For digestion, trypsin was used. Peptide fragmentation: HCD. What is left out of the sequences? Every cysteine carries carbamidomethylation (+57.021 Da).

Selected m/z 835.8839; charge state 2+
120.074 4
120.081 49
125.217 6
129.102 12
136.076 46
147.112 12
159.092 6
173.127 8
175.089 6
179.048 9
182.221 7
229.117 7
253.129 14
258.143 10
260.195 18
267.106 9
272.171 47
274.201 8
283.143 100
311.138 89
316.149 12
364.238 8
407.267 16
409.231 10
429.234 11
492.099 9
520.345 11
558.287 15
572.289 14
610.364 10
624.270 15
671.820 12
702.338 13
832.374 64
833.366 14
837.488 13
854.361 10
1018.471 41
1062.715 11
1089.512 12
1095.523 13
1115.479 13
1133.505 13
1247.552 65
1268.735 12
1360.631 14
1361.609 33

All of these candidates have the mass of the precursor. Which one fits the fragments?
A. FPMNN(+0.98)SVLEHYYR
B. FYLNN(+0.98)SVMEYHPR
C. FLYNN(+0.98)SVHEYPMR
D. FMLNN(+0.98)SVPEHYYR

Candidate B: FYLNN(+0.98)SVMEYHPR.

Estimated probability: 98%
Peaks accounted for: 120.081 F immonium | 136.076 Y immonium | 272.171 y2 | 283.143 a2 | 311.138 b2 | 409.231 y3 | 572.289 y4 | 624.270 y10++ | 671.820 y11-H2O++ | 832.374 y6 | 1018.471 y8 | 1115.479 y9-H2O | 1133.505 y9 | 1247.552 y10 | 1360.631 y11